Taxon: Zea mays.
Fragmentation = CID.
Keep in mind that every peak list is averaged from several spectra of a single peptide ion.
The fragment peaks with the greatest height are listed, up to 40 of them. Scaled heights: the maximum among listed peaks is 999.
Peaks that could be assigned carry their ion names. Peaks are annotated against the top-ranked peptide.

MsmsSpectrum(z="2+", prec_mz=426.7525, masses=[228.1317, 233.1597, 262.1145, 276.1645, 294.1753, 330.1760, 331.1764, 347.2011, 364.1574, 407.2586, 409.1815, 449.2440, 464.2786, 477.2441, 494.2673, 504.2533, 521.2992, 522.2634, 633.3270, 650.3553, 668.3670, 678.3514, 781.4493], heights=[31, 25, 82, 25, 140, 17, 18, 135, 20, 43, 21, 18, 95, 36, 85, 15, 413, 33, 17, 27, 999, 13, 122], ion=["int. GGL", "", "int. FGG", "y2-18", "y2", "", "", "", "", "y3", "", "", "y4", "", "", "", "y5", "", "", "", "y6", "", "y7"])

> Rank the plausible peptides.
ALFGGLFK (prob. 0.99)